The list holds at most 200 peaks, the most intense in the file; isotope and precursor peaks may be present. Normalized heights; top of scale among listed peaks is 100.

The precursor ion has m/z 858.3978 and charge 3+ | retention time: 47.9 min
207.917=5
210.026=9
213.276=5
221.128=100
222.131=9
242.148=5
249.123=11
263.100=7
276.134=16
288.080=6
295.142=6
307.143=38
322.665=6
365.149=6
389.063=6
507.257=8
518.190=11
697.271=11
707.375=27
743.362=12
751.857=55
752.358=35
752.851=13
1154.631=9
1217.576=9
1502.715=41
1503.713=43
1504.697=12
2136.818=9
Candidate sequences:
1. TFDGDFFQLPSTC[Carbamidomethyl]NHVVTSLC[Carbamidomethyl]K: 90%
Chemical formula: C113H169N29O36S2
Calculated monoisotopic mass: 2572.1726 Da
Precursor mass error: -0.4 ppm
Cleavages seen: 6 of 21
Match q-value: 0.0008
Assignments: 221.13: a2, 751.86: y13++, 1503.71: y13 13C, 1502.72: y13, 307.14: y2, 752.36: y13++ 13C, 707.38: y6, 276.13: int FQ, 518.19: b5-H2O, 697.27: int PSTC[Carbamidomethyl]NH, 249.12: b2, 1217.58: y10, 222.13: a2 13C, 507.26: y4, 295.14: int FF, 242.15: int QL

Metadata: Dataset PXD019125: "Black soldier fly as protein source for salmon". The sample material stems from Salmo salar. Skin mucus soluble protein (20 µg in PBS, pH 8 with ammonium bicarbonate) digested with trypsin overnight; nanoLC (Ultimate 3000) coupled to Q Exactive LC-MS/MS; MaxQuant label-free (MaxLFQ) quantification against salmon proteome. Recorded for this sample: material: skin mucus; time: 7 weeks of feeding. Digested with trypsin. The fragmentation method was HCD, and the measurements were made on Q Exactive.